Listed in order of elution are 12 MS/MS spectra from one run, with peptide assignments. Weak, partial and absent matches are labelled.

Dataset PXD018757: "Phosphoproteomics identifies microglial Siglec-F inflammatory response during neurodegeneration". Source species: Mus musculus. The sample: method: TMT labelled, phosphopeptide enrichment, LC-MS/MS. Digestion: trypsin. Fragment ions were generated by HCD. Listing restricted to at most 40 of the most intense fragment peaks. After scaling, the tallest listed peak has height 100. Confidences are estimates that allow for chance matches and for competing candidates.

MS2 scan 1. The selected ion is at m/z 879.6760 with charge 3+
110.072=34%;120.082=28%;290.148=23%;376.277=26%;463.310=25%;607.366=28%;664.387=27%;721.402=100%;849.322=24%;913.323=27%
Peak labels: 110.072 (immonium H) | 120.082 (immonium F) | 376.277 (y(1)) | 463.310 (y(2)) | 607.366 (y(4)) | 664.387 (y(5)) | 721.402 (y(6)) | 913.323 (b(8))
Peptide candidates:
* [Acetyl]-M[Oxidation]HGHGGYDSDFS[Phospho]DDEQGGGSSK[TMT6plex] (confidence 45%)
* [Acetyl]-M[Oxidation]HGHGGYDS[Phospho]DFSDDEQGGGSSK[TMT6plex] (confidence 40%)
Same sequence; the site is what is uncertain.

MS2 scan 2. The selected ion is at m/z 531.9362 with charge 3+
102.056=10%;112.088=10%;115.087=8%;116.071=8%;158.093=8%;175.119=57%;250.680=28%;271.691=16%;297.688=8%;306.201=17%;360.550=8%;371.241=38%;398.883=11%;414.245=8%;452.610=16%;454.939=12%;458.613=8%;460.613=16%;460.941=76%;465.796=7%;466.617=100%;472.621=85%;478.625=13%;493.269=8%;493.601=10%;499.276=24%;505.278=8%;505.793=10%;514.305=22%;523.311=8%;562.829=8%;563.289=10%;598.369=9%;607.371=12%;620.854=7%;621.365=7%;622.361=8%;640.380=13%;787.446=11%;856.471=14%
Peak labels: 112.088 (immonium R-17) | 158.093 (y(1)-17) | 175.119 (y(1)) | 271.691 (b(2)(2+)) | 306.201 (b(3)-98(2+)) | 371.241 (y(3)) | 499.276 (prec-98(3+)) | 563.289 (b(7)-98(2+)) | 640.380 (y(6)-98) | 787.446 (y(7)-98)
Peptide candidates:
* [TMT6plex]-RRS[Phospho]FSIS[Phospho]PVR (confidence 95%)

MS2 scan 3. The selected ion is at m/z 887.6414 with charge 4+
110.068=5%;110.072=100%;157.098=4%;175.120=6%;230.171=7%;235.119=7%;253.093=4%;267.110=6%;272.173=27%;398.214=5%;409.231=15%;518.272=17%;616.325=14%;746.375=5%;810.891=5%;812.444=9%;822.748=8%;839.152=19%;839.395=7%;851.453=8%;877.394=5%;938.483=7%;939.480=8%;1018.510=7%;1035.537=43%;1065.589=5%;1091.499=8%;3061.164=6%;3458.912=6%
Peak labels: 110.072 (immonium H) | 175.120 (y(1)) | 230.171 (cleaved tag) | 235.119 (int. HP) | 253.093 (int. DH) | 267.110 (int. EH) | 272.173 (y(2)) | 409.231 (y(3)) | 518.272 (y(9)(2+)) | 616.325 (b(4)) | 812.444 (b(6)-98) | 851.453 (y(7)) | 938.483 (y(8)) | 939.480 (y(8)+i) | 1018.510 (y(9)-17) | 1035.537 (y(9))
Peptide candidates:
* [TMT6plex]-ANSNLT[Phospho]LTDTEHENTET[Phospho]DHPSSLQNHPR (confidence 15%)
* [TMT6plex]-ANSNLT[Phospho]LT[Phospho]DTEHENTETDHPSSLQNHPR (confidence 15%)
* [TMT6plex]-ANSNLT[Phospho]LTDT[Phospho]EHENTETDHPSSLQNHPR (confidence 10%)
* [TMT6plex]-ANSNLT[Phospho]LTDTEHENT[Phospho]ETDHPSSLQNHPR (confidence 10%)
Same sequence; the site is what is uncertain.

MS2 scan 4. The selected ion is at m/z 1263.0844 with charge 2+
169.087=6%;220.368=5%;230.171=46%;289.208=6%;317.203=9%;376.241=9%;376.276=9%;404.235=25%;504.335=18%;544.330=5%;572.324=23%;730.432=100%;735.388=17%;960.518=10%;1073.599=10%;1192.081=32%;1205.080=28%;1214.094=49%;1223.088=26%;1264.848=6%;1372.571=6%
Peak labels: 230.171 (cleaved tag) | 289.208 (a(1)) | 317.203 (b(1)) | 376.241 (a(2)) | 376.276 (y(1)) | 404.235 (b(2)) | 504.335 (y(2)) | 544.330 (a(4)) | 572.324 (b(4)) | 730.432 (y(4)) | 735.388 (b(5)) | 960.518 (y(6)) | 1073.599 (y(7)) | 1214.094 (prec-98(2+))
Peptide candidates:
* [TMT6plex]-SSPAYC[Carbamidomethyl]TSS[Phospho]SDITEPEQK[TMT6plex] (confidence 25%)
* [TMT6plex]-SSPAYC[Carbamidomethyl]TSSS[Phospho]DITEPEQK[TMT6plex] (confidence 25%)
* [TMT6plex]-SSPAYC[Carbamidomethyl]TS[Phospho]SSDITEPEQK[TMT6plex] (confidence 25%)
* [TMT6plex]-SSPAYC[Carbamidomethyl]T[Phospho]SSSDITEPEQK[TMT6plex] (confidence 20%)
Same sequence; the site is what is uncertain.

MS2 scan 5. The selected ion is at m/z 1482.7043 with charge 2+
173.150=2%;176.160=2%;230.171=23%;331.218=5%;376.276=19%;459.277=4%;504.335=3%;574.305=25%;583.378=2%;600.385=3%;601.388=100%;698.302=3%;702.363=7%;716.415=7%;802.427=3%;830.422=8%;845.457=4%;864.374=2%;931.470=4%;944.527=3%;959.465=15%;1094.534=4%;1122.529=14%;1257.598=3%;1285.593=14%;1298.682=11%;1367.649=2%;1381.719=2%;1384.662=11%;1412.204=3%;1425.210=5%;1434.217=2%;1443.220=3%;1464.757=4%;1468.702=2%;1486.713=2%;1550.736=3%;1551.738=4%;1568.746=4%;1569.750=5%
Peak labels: 230.171 (cleaved tag) | 331.218 (b(1)) | 376.276 (y(1)) | 459.277 (b(2)) | 504.335 (y(2)) | 574.305 (b(3)) | 583.378 (y(3)-18) | 601.388 (y(3)) | 702.363 (b(4)) | 716.415 (y(4)) | 802.427 (a(5)) | 830.422 (b(5)) | 845.457 (y(5)) | 931.470 (a(6)) | 944.527 (y(6)) | 959.465 (b(6)) | 1094.534 (a(7)) | 1122.529 (b(7)) | 1257.598 (a(8)) | 1285.593 (b(8)) | 1298.682 (y(10)) | 1381.719 (y(11)-98) | 1384.662 (b(9)) | 1568.746 (b(11)-98) | 1569.750 (b(11)-98+i)
Peptide candidates:
* [TMT6plex]-TQDQQEYYVTT[Phospho]PGAEVEDPQK[TMT6plex] (confidence 90%)
* [TMT6plex]-TQDQQEYYVT[Phospho]TPGAEVEDPQK[TMT6plex] (confidence 5%)
Same sequence; the site is what is uncertain.

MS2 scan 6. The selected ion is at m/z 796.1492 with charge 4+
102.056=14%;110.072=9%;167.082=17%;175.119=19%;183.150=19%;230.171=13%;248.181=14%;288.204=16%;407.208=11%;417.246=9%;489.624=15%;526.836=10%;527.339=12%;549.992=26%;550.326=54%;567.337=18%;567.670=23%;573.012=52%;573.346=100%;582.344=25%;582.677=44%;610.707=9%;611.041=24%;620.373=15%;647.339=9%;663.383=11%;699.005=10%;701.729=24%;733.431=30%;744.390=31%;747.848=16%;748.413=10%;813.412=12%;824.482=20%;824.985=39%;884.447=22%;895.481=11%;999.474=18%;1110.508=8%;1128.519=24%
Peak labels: 102.056 (immonium E) | 175.119 (y(1)) | 230.171 (cleaved tag) | 288.204 (y(2)) | 407.208 (y(7)-98(2+)) | 417.246 (y(3)) | 526.836 (b(5)-18(2+)) | 527.339 (b(5)-18(2+)+i) | 647.339 (y(5)) | 733.431 (b(9)(2+)) | 744.390 (y(6)) | 824.482 (b(11)-98(2+)) | 824.985 (b(11)-98(2+)+i) | 884.447 (y(8)-98) | 999.474 (y(9)-98) | 1128.519 (y(10)-98)
Peptide candidates:
* [TMT6plex]-ERPK[TMT6plex]TPPSNLS[Phospho]PIEDAS[Phospho]PTEELR (confidence 60%)
* [TMT6plex]-ERPK[TMT6plex]T[Phospho]PPSNLSPIEDAS[Phospho]PTEELR (confidence 40%)
Same sequence; the site is what is uncertain.

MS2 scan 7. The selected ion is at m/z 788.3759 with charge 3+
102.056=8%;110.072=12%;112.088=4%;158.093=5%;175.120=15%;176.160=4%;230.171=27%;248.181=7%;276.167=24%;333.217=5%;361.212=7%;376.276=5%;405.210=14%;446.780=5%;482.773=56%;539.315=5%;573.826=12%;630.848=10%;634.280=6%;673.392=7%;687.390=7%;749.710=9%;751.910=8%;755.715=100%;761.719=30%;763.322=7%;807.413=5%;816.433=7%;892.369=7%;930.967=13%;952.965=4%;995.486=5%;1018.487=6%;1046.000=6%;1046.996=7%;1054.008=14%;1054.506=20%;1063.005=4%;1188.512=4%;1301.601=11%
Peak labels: 102.056 (immonium E) | 112.088 (immonium R-17) | 158.093 (y(1)-17) | 175.120 (y(1)) | 230.171 (cleaved tag) | 276.167 (y(2)) | 333.217 (a(1)) | 361.212 (b(1)) | 405.210 (y(3)) | 482.773 (b(4)(2+)) | 539.315 (b(5)(2+)) | 573.826 (b(6)-98(2+)) | 630.848 (b(7)-98(2+)) | 634.280 (y(5)) | 687.390 (b(8)-98(2+)) | 751.910 (b(9)-98(2+)) | 755.715 (prec-98(3+)) | 763.322 (y(6)) | 816.433 (b(10)-98(2+)) | 892.369 (y(7)) | 930.967 (b(12)-98(2+)) | 952.965 (y(14)-98(2+)) | 995.486 (b(13)-98(2+)) | 1188.512 (y(10)-98) | 1301.601 (y(11)-98)
Peptide candidates:
* [TMT6plex]-MMK[TMT6plex]DIS[Phospho]NLEENDETR (confidence 99%)

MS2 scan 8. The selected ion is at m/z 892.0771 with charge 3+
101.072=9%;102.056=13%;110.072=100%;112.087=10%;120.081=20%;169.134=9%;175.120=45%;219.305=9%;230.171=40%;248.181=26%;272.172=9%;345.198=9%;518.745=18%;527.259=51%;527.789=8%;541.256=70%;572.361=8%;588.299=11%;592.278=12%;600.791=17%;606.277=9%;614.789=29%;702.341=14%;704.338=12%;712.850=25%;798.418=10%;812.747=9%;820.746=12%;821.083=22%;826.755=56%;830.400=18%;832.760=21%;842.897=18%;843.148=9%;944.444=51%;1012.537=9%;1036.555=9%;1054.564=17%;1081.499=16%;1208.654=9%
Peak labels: 101.072 (immonium Q) | 102.056 (immonium E) | 110.072 (immonium H) | 112.087 (immonium R-17) | 120.081 (immonium F) | 175.120 (y(1)) | 230.171 (cleaved tag) | 345.198 (b(1)) | 527.789 (y(9)-98(2+)) | 541.256 (b(7)(2+)) | 588.299 (b(3)) | 606.277 (b(8)-17(2+)) | 614.789 (b(8)(2+)) | 702.341 (b(4)) | 712.850 (b(10)-98(2+)) | 830.400 (b(5)) | 944.444 (b(6)) | 1054.564 (y(9)-98) | 1081.499 (b(7))
Peptide candidates:
* [TMT6plex]-DGWNQNHFIT[Phospho]PVS[Phospho]TLERDR (confidence 60%)
* [TMT6plex]-DGWNQNHFIT[Phospho]PVST[Phospho]LERDR (confidence 40%)
Same sequence; the site is what is uncertain.

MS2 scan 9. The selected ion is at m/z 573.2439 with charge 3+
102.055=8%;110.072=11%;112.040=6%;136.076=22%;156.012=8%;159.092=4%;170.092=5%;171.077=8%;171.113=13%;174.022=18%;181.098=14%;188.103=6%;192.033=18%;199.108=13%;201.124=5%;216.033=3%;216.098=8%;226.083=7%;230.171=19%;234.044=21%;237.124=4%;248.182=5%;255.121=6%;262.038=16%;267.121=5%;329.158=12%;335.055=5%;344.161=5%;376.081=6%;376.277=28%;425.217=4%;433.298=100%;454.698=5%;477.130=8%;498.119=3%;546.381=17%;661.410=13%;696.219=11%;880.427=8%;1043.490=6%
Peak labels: nothing assigned
Peptide candidates: unassigned

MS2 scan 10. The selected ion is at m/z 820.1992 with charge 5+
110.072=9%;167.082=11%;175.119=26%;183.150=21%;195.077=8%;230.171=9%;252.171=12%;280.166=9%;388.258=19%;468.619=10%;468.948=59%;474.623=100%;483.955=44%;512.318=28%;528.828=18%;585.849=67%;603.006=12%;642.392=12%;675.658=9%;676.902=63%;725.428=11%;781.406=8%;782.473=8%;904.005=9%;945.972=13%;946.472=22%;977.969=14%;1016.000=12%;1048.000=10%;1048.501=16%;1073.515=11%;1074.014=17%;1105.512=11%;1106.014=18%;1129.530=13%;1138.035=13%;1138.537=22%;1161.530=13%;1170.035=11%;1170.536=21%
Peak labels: 110.072 (immonium H) | 175.119 (y(1)) | 230.171 (cleaved tag) | 388.258 (b(3)(2+)) | 528.828 (b(6)(2+)) | 585.849 (b(7)(2+)) | 642.392 (b(8)(2+)) | 676.902 (b(9)-98(2+)) | 725.428 (b(10)-98(2+)) | 904.005 (b(13)-98(2+)) | 945.972 (y(16)-64(2+)) | 946.472 (y(16)-64(2+)+i) | 977.969 (y(16)(2+)) | 1048.000 (y(18)-98(2+)) | 1048.501 (y(18)-98(2+)+i) | 1105.512 (y(19)-98(2+)) | 1106.014 (y(19)-98(2+)+i) | 1170.035 (y(20)-98(2+)) | 1170.536 (y(20)-98(2+)+i)
Peptide candidates:
* [TMT6plex]-SK[TMT6plex]TPPSNLS[Phospho]PIEDAS[Phospho]PTEELRQAAEM[Oxidation]EELHR (confidence 90%)

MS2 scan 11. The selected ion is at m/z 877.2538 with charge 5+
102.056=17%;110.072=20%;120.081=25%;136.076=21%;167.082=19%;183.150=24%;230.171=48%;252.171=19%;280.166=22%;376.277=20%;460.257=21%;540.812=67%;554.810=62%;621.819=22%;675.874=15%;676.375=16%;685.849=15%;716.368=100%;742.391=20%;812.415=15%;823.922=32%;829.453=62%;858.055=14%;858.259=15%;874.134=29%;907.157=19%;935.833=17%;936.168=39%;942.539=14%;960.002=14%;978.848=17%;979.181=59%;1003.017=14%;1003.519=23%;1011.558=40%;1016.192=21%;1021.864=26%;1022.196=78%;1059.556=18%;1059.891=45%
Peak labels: 102.056 (immonium E) | 110.072 (immonium H) | 136.076 (immonium Y) | 230.171 (cleaved tag) | 376.277 (y(1)) | 460.257 (y(5)(2+)) | 621.819 (y(8)(2+)) | 685.849 (y(9)(2+)) | 716.368 (b(4)) | 742.391 (y(10)(2+)) | 823.922 (y(11)(2+)) | 829.453 (b(5)) | 935.833 (y(20)(3+)) | 936.168 (y(20)(3+)+i) | 942.539 (b(6)) | 978.848 (y(21)(3+)) | 1003.017 (y(15)(2+)) | 1003.519 (y(15)(2+)+i) | 1011.558 (b(7)-98) | 1021.864 (y(22)(3+)) | 1022.196 (y(22)(3+)+i) | 1059.556 (y(23)(3+)) | 1059.891 (y(23)(3+)+i)
Peptide candidates:
* [TMT6plex]-ELEDLLS[Phospho]PLEESVK[TMT6plex]EQSGTIYLQHADEEREK[TMT6plex] (confidence 98%)

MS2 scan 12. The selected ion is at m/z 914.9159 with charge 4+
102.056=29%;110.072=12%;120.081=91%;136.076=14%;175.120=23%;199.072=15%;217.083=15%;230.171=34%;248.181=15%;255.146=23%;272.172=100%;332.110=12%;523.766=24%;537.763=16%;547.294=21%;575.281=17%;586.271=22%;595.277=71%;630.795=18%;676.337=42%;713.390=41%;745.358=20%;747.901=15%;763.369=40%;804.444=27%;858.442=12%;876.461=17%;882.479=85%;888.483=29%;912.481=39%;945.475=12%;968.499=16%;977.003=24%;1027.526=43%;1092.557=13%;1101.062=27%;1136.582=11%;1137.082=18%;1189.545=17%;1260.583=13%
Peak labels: 102.056 (immonium E) | 120.081 (immonium F) | 175.120 (y(1)) | 199.072 (int. ES-18) | 217.083 (int. ES) | 230.171 (cleaved tag) | 255.146 (y(2)-17) | 272.172 (y(2)) | 547.294 (b(3)) | 575.281 (y(5)) | 676.337 (b(4)) | 713.390 (y(12)(2+)) | 745.358 (b(5)-18) | 747.901 (y(13)-98(2+)) | 763.369 (b(5)) | 804.444 (y(14)-98(2+)) | 858.442 (b(6)-18) | 876.461 (b(6)) | 912.481 (y(8)-18) | 945.475 (b(7)-98) | 977.003 (y(17)-98(2+)) | 1027.526 (y(18)-98(2+)) | 1101.062 (y(19)-98(2+)) | 1136.582 (y(20)-98(2+)) | 1137.082 (y(20)-98(2+)+i) | 1189.545 (b(9)-98) | 1260.583 (b(10)-98)
Peptide candidates:
* [TMT6plex]-STEESLS[Phospho]EDAFTESELS[Phospho]PIREELLSSEPR (confidence 99%)